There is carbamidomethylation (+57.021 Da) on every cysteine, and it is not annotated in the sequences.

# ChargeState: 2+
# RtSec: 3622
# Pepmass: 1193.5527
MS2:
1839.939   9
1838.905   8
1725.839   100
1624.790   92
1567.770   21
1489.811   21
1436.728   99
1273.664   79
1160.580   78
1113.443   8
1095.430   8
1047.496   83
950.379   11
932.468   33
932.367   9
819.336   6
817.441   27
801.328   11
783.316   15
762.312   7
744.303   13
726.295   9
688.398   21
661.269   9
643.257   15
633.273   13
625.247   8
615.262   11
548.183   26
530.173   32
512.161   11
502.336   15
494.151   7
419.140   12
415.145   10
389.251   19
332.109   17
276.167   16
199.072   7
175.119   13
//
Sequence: ESTDDITGMYLIDDEGEIITR
P(correct): 99%
Modified residues: none | Share of listed intensity explained: 90% | Bonds covered: 15 of 20 | Protein's organism: Synechocystis sp. | Neutral mass: 2385.091 Da
Marked peaks:
* 175.12 = y1 +R
* 276.17 = y2 +T
* 389.25 = y3 +I
* 502.34 = y4 +I
* 688.40 = y6 +GE
* 817.44 = y7 +E
* 932.47 = y8 +D
* 1047.50 = y9 +D
* 1160.58 = y10 +I
* 1273.66 = y11 +L
* 1436.73 = y12 +Y
* 1567.77 = y13 +M
* 1624.79 = y14 +G
* 1725.84 = y15 +T
* 548.18 = b5
* 661.27 = b6 +I
* 762.31 = b7 +T
* 819.34 = b8 +G
* 950.38 = b9 +M
* 1113.44 = b10 +Y
* 199.07 = b2-18
* 415.15 = b4-18
* 530.17 = b5-18
* 643.26 = b6-18
* 744.30 = b7-18
* 801.33 = b8-18
* 932.37 = b9-18
* 1095.43 = b10-18
* 633.27 = a6
* 332.11 = int. TDD
* 419.14 = int. STDD

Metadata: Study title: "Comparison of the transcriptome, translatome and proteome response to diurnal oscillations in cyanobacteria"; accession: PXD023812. The material is from Synechocystis sp. PCC 6803 substr. GT-I. Sample conditions: strain: PCC 6803 substrain GT-I; material: cells; medium: BG-11; setting: turbidostat photobioreactor, artificial day-night light regime, 7% CO2. Proteolytic enzyme: trypsin. Spectra from Q Exactive HF, fragmentation method HCD.